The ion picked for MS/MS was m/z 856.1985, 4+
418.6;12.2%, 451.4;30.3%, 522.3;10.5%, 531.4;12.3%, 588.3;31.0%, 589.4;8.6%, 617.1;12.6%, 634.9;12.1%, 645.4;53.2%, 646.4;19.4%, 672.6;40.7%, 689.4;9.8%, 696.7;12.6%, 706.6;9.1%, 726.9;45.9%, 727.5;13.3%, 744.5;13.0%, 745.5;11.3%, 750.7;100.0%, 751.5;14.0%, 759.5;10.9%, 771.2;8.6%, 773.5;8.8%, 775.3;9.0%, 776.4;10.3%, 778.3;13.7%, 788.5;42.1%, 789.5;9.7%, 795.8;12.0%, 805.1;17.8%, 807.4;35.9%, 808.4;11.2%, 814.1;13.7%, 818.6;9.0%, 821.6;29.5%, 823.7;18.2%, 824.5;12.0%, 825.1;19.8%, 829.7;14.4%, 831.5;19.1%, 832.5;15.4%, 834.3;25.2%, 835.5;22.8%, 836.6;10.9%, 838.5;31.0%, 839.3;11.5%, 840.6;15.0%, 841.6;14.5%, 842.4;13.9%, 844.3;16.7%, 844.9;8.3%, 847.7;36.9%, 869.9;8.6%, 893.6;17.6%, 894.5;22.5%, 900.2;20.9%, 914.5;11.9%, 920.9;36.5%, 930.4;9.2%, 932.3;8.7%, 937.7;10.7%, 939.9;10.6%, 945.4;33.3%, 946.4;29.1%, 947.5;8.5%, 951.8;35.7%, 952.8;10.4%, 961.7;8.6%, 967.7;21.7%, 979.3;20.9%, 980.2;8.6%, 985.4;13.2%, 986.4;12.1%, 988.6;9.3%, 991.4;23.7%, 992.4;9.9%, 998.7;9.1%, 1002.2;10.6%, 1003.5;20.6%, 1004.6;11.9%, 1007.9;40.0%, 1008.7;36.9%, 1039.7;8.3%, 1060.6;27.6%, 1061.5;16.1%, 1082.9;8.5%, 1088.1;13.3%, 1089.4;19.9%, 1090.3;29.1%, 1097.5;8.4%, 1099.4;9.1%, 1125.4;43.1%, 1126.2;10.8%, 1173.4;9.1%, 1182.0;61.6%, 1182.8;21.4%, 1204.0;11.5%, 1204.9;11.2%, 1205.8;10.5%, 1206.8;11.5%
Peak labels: y4 531.4, y5 +G 588.3, y6 +G 645.4, y7 +V 744.5, y8 +S 831.5, y10 +GD 1003.5, y11 +G 1060.6, b6++ 617.1, b11++ 951.8, b14++ +IYA 1125.4, b15++ +I 1182.0, y5 isotope 589.4, y6 isotope 646.4, y10 isotope 1004.6, y11 isotope 1061.5
Hits:
1) (tmtpro)-VK(tmtpro)PSLVC(cam)C(cam)EGYIYAIGGDSVGGELNR (99%)
PTMs: a TMTpro tag on the N-terminus, a TMTpro tag on K2, carbamidomethylation on C7 and carbamidomethylation on C8
Error: -0.5 ppm
Share of listed intensity explained: 21%
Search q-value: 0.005
From protein: Kelch repeat and BTB (POZ) domain containing 2 (Predicted), isoform CRA_a (Kbtbd2, A6K117)
Protein's organism: Rattus norvegicus
Measured neutral mass: 3420.765 Da
Order not shown by the fragments: V1-V6, C7-Y11, I12-A14, G17-D18, E23-R26

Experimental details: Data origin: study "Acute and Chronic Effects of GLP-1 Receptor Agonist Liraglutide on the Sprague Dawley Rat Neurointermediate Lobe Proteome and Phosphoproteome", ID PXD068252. The sample was prepared from Rattus norvegicus. Sample details: material: neurointermediate lobe of pituitary; strain: Sprague Dawley; fraction: 12. Proteins were proteolysed with trypsin. Instrument: Orbitrap Fusion Lumos; fragmentation: CID. Expect fragment mass errors of up to 0.5 m/z.